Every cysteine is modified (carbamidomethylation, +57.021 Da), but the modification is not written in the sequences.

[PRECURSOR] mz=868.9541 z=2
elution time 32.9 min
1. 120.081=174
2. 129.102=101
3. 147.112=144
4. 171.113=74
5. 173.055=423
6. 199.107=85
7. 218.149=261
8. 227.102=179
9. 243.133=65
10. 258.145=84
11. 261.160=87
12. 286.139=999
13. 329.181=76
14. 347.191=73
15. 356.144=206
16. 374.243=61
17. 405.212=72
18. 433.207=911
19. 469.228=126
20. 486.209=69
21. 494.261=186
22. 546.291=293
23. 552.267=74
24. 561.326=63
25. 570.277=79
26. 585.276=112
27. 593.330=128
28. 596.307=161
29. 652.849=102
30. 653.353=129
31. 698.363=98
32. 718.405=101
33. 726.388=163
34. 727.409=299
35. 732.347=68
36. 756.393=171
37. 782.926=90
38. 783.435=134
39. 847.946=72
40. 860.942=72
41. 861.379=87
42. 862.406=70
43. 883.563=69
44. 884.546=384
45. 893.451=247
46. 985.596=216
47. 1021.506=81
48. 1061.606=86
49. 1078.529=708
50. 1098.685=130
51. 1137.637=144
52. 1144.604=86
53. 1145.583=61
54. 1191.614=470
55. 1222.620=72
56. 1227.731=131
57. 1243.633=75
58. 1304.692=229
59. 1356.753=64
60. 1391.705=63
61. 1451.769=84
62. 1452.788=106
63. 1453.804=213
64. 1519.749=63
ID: (carb)-ELFLLGQHYVFEAK - 99%
Mods: carbamylation on the N-terminus
Precursor mass error: +0.2 ppm
Intensity explained: 65%
Bonds covered: 13 of 13
Protein's organism: Homo sapiens
Observed mass: 1735.894 Da
Residues whose order the peaks leave open: none
Annotation:
- imm F, 120.081
- y1-H2O, 129.102
- y1, 147.112
- internal LG, 171.113
- b1, 173.055
- y2, 218.149
- a2, 258.145
- internal LF, 261.160
- b2, 286.139
- y3-H2O, 329.181
- y3, 347.191
- internal LFL, 374.243
- a3, 405.212
- b3, 433.207
- internal GQHY, 486.209
- y4, 494.261
- b4, 546.291
- y5, 593.330
- y10^2, 596.307
- y11^2, 652.849
- y11^2 iso1, 653.353
- y12^2, 726.388
- y6, 756.393
- y13^2, 782.926
- y7, 893.451
- y8, 1021.506
- y9, 1078.529
- y10, 1191.614
- b10, 1243.633
- y11, 1304.692
- y12, 1451.769
- b12, 1519.749

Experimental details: The sample is from Homo sapiens. The digesting enzyme was trypsin. Fragmentation used: HCD.